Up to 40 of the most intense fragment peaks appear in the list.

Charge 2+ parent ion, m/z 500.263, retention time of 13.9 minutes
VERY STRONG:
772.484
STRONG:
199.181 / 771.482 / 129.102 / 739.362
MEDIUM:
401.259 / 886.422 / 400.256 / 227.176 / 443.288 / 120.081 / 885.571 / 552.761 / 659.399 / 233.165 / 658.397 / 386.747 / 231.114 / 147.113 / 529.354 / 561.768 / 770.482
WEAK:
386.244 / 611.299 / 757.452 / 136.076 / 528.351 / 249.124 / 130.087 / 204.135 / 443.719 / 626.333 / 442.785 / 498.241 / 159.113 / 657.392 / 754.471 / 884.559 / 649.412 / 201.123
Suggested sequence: IFGDEKYK
Match probability: 0.90
Runners-up: none
PTMs: none | Molecular formula: C47H70N10O14 | Calculated monoisotopic mass: 998.5073 Da | Share of listed intensity explained: 23% | Cleavages seen: 3 of 7 | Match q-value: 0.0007 | Protein match: Uncharacterized protein (MMP0262, Q6M0K8) | Location: 49-56 | Protein's organism: Methanococcus maripaludis | Measured neutral mass: 998.511 Da | Order not fixed by the main ion series: G3-Y7
Identified fragments: 147.113 y1, 739.362 y6, 886.422 y7, 443.719 y7++, 129.102 y1-H2O, 130.087 y1-NH3, 233.165 a2, 120.081 immonium F, 136.076 immonium Y
Further peaks fit a co-eluting peptide: IILEKPVGK, 2+, precursor 498.83. Ions: 204.135 y2, 227.176 b2, 400.256 y4, 528.351 y5, 657.392 y6, 770.482 y7

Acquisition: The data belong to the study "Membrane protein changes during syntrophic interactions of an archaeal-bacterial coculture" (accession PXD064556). Species in the dataset: Nitratidesulfovibrio vulgaris str. Hildenborough and Methanococcus maripaludis S2. Experimental condition: treatment: monoculture; material: whole cells; medium: CCMA medium, anaerobic, 37 °C; time: stationary phase. Protease used: trypsin. Precursors were fragmented using HCD; instrument: Orbitrap Exploris 480.